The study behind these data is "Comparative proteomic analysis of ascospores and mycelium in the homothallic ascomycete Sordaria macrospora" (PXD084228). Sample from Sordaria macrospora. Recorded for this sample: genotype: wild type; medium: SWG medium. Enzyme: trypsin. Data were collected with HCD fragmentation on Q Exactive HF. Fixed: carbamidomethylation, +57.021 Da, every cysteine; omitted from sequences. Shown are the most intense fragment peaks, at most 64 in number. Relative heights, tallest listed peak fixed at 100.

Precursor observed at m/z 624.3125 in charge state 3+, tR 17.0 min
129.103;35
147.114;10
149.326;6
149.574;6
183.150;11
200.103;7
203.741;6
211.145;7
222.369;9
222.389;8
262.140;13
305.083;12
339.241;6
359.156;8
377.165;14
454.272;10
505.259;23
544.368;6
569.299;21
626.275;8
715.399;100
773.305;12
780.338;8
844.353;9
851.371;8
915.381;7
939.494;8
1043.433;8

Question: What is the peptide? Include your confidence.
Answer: GVHAM[Oxidation]GGM[Oxidation]AAQIPIKDDK
Confidence: near certain, 99%

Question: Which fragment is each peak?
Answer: 147.114 -> y1; 262.140 -> y2; 377.165 -> y3; 505.259 -> y4; 715.399 -> y6; 626.275 -> b7; 773.305 -> b8; 844.353 -> b9; 915.381 -> b10; 1043.433 -> b11; 359.156 -> y3-H2O; 129.103 -> a2; 183.150 -> internal IP-CO; 200.103 -> internal AQ; 211.145 -> internal IP; 339.241 -> internal PIK